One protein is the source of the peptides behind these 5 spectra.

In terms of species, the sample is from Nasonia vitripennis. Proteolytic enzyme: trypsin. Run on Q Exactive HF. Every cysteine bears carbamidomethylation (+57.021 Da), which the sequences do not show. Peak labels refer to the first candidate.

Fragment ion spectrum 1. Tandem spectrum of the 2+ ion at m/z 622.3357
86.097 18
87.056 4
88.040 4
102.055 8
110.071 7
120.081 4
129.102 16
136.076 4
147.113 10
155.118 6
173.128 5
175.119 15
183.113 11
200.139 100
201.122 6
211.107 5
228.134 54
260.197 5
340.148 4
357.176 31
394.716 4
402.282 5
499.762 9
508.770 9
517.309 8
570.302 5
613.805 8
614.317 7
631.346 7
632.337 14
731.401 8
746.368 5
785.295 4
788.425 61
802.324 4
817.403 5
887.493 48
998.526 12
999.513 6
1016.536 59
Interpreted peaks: 86.10 = immonium L/I, 87.06 = a1, 88.04 = immonium D, 102.06 = immonium E, 175.12 = y1, 200.14 = a2, 211.11 = b2-NH3, 228.13 = b2, 340.15 = b3-NH3, 357.18 = b3, 394.72 = y7²⁺, 402.28 = y3, 499.76 = y9-H2O²⁺, 508.77 = y9²⁺, 517.31 = y4, 632.34 = y5, 731.40 = y6, 788.43 = y7, 887.49 = y8, 998.53 = y9-H2O, 999.51 = y9-NH3, 1016.54 = y9
Peptide candidates:
1. NIEVGVDDVKR	0.99

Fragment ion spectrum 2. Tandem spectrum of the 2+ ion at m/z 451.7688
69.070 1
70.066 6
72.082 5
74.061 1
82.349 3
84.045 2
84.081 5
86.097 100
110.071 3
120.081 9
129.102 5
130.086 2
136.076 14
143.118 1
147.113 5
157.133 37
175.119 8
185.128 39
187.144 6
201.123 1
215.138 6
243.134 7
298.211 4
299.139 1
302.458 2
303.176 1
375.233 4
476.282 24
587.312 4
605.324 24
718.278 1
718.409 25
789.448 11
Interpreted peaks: 74.06 = immonium T, 84.05 = immonium E-H2O, 86.10 = immonium L/I, 157.13 = a2, 175.12 = y1, 185.13 = b2, 201.12 = int. SL, 215.14 = int. LE-CO, 243.13 = int. LE, 298.21 = b3, 375.23 = y3, 476.28 = y4, 587.31 = y5-H2O, 605.32 = y5, 718.41 = y6, 789.45 = y7
Peptide candidates:
1. IALETSLR	0.99

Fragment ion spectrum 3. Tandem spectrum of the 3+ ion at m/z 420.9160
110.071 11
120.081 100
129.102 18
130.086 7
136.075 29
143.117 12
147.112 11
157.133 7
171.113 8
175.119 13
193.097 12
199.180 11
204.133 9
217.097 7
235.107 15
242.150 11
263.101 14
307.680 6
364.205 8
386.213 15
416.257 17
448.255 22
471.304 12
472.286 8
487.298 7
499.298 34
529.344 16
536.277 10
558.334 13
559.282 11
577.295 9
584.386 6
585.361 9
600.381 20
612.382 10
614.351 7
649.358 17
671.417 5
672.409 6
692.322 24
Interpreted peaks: 129.10 = y1-H2O, 130.09 = y1-NH3, 147.11 = y1, 386.21 = b4, 471.30 = a5, 499.30 = b5, 536.28 = y4, 584.39 = a6, 585.36 = y5-CH4SO, 612.38 = b6, 649.36 = y5
Peptide candidates:
1. RATGIILEM[Oxidation]IK	0.99

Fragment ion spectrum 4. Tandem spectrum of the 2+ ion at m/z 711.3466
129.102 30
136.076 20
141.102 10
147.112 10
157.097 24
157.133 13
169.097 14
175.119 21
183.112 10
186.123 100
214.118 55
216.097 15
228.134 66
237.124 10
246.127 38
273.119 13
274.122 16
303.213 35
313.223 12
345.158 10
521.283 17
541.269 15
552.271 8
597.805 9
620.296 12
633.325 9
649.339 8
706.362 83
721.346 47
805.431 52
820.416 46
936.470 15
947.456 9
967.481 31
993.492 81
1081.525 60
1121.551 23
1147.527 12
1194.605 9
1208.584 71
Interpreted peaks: 129.10 = int. VG-CO, 157.10 = int. VG, 175.12 = y1, 186.12 = a2, 214.12 = b2, 216.10 = int. SQ, 273.12 = int. SQG, 345.16 = int. GMVG, 521.28 = y4, 649.34 = y5, 706.36 = y6, 805.43 = y7, 936.47 = y8, 993.49 = y9, 1121.55 = y10, 1208.58 = y11
Peptide candidates:
1. NVSQGMVGQFQAR	0.90

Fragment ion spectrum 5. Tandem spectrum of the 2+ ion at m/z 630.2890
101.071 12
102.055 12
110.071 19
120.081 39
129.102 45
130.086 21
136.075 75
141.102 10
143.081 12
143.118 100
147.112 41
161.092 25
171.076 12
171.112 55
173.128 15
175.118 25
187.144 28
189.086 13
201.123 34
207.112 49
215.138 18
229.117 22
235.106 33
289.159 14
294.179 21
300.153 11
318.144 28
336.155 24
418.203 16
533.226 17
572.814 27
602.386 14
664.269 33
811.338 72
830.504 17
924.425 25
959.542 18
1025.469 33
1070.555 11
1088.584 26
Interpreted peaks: 102.06 = immonium E, 120.08 = immonium F, 136.08 = immonium Y, 175.12 = y1, 187.14 = int. TL-CO, 207.11 = a2, 215.14 = int. TL, 235.11 = b2, 289.16 = y2, 318.14 = b3-H2O, 336.16 = b3, 418.20 = y3, 533.23 = y4, 664.27 = y5, 811.34 = y6, 924.43 = y7, 1025.47 = y8
Peptide candidates:
1. AYTLFMDENR	0.99
Probably mixed in: AVEEDIQTIIK, 2+, precursor 629.85. Ions: 147.11 = y1, 171.11 = b2, 300.15 = b3, 602.39 = y5, 959.54 = y8, 1088.58 = y9

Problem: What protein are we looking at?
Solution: RuvB-like helicase (100122898, A0A7M7H228).

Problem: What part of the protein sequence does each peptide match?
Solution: NVSQGMVGQFQAR (45-57), RATGIILEMIK (58-68), IALETSLR (397-404), NIEVGVDDVKR (422-432), AYTLFMDENR (433-442).

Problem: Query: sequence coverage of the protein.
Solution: Sequence coverage: 53/468 residues, 11%.